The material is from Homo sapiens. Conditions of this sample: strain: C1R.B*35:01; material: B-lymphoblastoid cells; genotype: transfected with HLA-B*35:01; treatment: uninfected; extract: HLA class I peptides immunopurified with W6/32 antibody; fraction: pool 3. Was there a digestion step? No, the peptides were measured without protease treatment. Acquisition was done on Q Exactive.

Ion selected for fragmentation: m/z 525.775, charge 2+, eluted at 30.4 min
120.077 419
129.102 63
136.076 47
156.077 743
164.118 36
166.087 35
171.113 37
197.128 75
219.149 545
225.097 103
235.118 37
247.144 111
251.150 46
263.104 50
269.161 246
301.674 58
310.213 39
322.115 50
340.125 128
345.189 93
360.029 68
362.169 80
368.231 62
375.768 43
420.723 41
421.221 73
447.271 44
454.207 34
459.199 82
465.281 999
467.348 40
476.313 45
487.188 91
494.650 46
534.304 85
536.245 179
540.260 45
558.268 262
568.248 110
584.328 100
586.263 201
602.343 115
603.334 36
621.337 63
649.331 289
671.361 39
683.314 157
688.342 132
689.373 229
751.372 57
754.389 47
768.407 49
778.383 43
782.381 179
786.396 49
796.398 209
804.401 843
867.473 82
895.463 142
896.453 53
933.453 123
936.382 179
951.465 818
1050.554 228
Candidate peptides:
1. VFDSHPVLH (near certain, 99%)
Modifications: none; Elemental formula: C49H71N13O13; Theoretical neutral mass: 1049.5294 Da; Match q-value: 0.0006; From protein: Fanconi anemia group D2 protein (FANCD2, Q9BXW9); Location: 1284-1292; Protein's organism: Homo sapiens; Order not shown by the fragments: none
Peak annotations: 156.08 y1, 197.13 PV internal, 219.15 a2, 225.10 SH internal, 235.12 HP internal, 247.14 b2, 251.15 y2-H2O, 263.10 FD internal, 269.16 y2, 301.67 y5²⁺, 310.21 PVL internal, 322.12 DSH-H2O internal, 340.13 DSH internal, 345.19 y6²⁺, 362.17 b3, 368.23 y3, 421.22 SHPV internal, 447.27 y4-H2O, 465.28 y4, 558.27 a5, 568.25 b5-H2O, 586.26 b5, 602.34 y5, 671.36 y6-H2O, 683.31 b6, 689.37 y6, 754.39 a7, 782.38 b7, 786.40 y7-H2O, 804.40 y7, 867.47 a8, 895.46 b8, 933.45 y8-H2O, 951.47 y8